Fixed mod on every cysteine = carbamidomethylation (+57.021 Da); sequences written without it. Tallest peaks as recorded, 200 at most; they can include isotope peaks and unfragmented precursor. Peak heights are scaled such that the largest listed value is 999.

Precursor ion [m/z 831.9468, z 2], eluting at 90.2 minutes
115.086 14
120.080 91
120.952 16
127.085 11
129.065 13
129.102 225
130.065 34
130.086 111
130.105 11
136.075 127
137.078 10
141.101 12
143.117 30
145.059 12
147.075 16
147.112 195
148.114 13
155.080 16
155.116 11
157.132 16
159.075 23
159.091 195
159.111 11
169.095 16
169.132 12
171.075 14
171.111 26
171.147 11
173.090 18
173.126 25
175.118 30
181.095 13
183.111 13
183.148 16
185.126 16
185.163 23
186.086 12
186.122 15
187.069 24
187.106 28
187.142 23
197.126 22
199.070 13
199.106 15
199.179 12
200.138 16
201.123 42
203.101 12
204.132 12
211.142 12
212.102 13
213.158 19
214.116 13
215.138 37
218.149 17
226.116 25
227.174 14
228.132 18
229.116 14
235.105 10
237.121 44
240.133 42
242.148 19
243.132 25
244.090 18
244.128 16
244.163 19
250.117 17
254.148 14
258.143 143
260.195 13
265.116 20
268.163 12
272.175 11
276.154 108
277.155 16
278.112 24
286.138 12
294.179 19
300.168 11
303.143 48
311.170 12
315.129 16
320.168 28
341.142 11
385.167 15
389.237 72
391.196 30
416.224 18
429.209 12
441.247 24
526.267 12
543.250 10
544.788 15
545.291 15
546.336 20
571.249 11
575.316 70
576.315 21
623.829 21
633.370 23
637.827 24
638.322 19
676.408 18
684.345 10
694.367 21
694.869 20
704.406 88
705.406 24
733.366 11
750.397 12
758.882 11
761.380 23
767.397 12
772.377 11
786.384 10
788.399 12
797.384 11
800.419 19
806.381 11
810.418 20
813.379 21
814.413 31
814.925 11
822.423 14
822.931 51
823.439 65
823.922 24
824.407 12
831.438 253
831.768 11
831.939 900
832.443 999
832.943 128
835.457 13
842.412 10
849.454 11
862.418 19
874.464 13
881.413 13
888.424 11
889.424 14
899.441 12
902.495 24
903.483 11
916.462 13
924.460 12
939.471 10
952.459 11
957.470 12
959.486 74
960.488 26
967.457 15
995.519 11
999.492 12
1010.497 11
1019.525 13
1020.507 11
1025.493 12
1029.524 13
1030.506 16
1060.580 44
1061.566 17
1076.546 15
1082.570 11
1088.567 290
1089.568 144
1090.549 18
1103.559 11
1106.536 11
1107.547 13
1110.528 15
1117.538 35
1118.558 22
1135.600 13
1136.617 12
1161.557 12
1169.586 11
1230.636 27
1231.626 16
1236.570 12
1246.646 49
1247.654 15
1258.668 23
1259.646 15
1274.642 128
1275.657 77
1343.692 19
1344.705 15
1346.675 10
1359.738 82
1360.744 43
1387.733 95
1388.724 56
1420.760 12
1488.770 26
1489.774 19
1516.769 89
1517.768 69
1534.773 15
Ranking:
1. YRILSAPTGEWLEK | confident
Peaks accounted for:
parent++ 13C	832.44
parent++	831.94
b10	1088.57
y1-H2O	129.10
imm(W)	159.09
y1	147.11
b10 13C	1089.57
y2-H2O	258.14
parent++ 13C2	832.94
b11	1274.64
imm(Y)	136.08
y1-NH3	130.09
y2	276.15
b12	1387.73
b13	1516.77
b6	704.41
a12	1359.74
b11 13C	1275.66
y8	959.49
y3	389.24
y4	575.32
b13 13C	1517.77
parent-NH3++	823.44
parent-H2O++	822.93
a11	1246.65
b2-NH3	303.14
a12 13C	1360.74
internal LS	201.12
internal LE-CO	215.14
y10	1117.54
b2	320.17
y11	1230.64
y8 13C	960.49
internal PT-CO	171.11
a13	1488.77
internal LE	243.13
internal LS-CO	173.13
b6 13C	705.41
b8	902.50
b11++	637.83
internal GE	187.07
b5	633.37
y6	761.38
internal SA	159.08
y4 13C	576.32
b12++	694.37
b12++ 13C	694.87
b4	546.34
a13 13C	1489.77
y7	862.42
a6	676.41
b3-NH3	416.22
internal AP	169.10
y2 13C	277.16
y9	1030.51
b10++	544.79
b10++ 13C	545.29
internal PT	199.11
a11 13C	1247.65
internal PTGE	385.17
internal IL	227.17
y1 13C	148.11
internal PT-H2O	181.10
internal LS-H2O	183.11
internal IL-CO	199.18
internal EWL	429.21
internal AP-CO	141.10
internal WL	300.17
internal WL-CO	272.18
b13++	758.88
y1-H2O 13C	130.11
internal PTGEW	571.25
imm(Y) 13C	137.08

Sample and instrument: The protease here was trypsin. Which instrument and fragmentation? Q Exactive Plus and HCD.